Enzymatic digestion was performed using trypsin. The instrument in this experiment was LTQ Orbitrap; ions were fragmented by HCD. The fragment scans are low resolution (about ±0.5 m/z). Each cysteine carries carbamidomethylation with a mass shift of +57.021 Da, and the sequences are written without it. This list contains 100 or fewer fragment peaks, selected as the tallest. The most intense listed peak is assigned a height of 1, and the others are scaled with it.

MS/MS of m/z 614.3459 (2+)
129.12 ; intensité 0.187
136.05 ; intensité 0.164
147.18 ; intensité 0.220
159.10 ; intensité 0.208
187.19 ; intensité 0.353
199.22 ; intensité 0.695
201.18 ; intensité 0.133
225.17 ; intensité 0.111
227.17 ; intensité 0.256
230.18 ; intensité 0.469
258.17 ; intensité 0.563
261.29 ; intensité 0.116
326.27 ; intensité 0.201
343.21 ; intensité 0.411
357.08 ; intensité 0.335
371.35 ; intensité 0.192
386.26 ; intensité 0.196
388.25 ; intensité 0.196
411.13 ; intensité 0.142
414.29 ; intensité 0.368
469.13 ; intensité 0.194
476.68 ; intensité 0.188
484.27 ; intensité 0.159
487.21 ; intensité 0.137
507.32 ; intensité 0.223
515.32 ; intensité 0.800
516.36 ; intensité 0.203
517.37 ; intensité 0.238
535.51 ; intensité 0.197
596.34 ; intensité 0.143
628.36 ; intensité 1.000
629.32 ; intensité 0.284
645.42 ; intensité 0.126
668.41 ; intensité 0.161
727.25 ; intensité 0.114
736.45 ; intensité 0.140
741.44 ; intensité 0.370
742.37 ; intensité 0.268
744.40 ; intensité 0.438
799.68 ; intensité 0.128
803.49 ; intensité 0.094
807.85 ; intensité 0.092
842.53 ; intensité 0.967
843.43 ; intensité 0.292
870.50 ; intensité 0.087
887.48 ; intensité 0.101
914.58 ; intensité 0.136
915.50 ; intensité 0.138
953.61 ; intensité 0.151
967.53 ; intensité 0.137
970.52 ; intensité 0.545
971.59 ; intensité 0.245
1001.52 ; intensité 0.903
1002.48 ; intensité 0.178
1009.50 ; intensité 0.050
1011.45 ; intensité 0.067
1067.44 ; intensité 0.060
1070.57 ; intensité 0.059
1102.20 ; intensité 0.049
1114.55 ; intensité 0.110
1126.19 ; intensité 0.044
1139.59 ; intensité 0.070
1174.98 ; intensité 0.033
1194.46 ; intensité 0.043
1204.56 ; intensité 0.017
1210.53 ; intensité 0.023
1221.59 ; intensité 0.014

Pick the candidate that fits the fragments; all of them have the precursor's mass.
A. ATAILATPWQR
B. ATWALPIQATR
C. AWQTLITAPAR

Answer: C (AWQTLITAPAR). Matched fragment ions of the b and y series: 1 for A, 1 for B and 11 for C.

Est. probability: 99%
Explained peaks:
159.10,imm(W)
230.18,a2
258.17,b2
326.27,y3-NH3
343.21,y3
371.35,y7 2+
386.26,b3
414.29,y4
487.21,b4
515.32,y5
516.36,y5 isotope
628.36,y6
629.32,y6 isotope
741.44,y7
842.53,y8
843.43,y8 isotope
970.52,y9
971.59,y9 isotope
1139.59,y10-NH3